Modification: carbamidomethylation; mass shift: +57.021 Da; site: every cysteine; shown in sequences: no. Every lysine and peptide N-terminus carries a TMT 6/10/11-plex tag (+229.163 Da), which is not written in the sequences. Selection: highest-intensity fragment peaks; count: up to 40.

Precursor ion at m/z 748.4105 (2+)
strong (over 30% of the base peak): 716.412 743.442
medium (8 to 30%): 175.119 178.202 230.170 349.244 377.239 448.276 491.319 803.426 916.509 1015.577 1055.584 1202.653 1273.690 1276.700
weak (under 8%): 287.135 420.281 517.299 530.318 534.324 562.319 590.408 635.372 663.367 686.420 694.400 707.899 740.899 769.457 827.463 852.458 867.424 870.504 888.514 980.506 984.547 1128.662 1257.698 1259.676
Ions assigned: y1 at 175.119, y6 at 686.420, b1 at 377.239, b2 at 448.276, b3 at 562.319, b4 at 663.367, b6 at 867.424, b7 at 980.506, y2-NH3 at 287.135, y7-CH4SO at 769.457, y8-CH4SO at 870.504, y9-CH4SO at 984.547, y10-CH4SO at 1055.584, b6-CH4SO at 803.426, b7-CH4SO at 916.509, b8-CH4SO at 1015.577, b9-CH4SO at 1128.662, b10-CH4SO at 1257.698, a1 at 349.244, a2 at 420.281, a3 at 534.324, a4 at 635.372, prec-CH4SO++ at 716.412, intact tag at 230.170
Likeliest peptide: FANTM[Oxidation]GLVIER 0.99
Modified residues: oxidation on M5
Elemental formula: C63[13C]4H111N16[15N]O19S
Calculated mass: 1494.8067 Da
Mass error: -0.2 ppm
Share of listed intensity explained: 68%
Bond coverage: 8 of 10
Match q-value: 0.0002
From protein: 3-hydroxyanthranilate 3,4-dioxygenase (Haao, Q78JT3)
Position in protein: 96-106
Order taken from the database: V8-E10

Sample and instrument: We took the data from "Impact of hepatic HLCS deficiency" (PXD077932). Biological source: Mus musculus. Sample details: run type: fraction series; material: liver; genotype: Hlcs floxed; time: 24 h fasted; tmt mix: eGFP-injected control and iCre-injected Hlcs liver knockout; fraction: 4. The peptides result from digestion with trypsin. Precursors were fragmented using HCD; instrument: Orbitrap Fusion Lumos.